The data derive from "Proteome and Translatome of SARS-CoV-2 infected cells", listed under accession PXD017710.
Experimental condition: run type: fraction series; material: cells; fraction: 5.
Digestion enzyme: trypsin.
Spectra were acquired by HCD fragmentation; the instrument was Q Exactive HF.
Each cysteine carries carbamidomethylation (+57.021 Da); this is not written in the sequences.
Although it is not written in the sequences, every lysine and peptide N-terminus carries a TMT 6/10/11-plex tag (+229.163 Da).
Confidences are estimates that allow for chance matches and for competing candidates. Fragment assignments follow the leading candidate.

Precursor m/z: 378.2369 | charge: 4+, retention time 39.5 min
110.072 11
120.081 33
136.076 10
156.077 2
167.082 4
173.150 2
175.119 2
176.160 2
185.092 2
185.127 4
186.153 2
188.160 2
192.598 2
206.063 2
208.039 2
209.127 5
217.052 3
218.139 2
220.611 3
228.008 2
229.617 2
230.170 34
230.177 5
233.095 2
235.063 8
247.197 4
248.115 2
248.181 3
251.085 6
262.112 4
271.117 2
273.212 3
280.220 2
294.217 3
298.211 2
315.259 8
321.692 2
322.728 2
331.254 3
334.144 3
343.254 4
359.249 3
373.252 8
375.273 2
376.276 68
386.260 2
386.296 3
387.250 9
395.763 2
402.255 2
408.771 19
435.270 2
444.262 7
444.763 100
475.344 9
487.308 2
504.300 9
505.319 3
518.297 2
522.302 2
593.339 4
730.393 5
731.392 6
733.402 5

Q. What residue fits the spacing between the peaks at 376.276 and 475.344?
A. Observed 99.068, residue mass 99.068, matched to valine (V).

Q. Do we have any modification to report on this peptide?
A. Modifications to report: none.

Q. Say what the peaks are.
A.
120.08	imm F
230.17	cleaved tag
294.22	b1^2
322.73	b2^2
359.25	y1-NH3
376.28	y1
387.25	b3^2
444.76	b4^2
475.34	y2
518.30	b5^2

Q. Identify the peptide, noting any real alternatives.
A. KGEDFVK
Estimated confidence: secure

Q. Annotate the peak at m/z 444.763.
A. m/z 444.763 corresponds to b4^2, i.e. the first 4 residues (KGED), charge 2+.

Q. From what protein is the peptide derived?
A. Malate dehydrogenase, mitochondrial (MDH2, P40926), residues 329 to 335.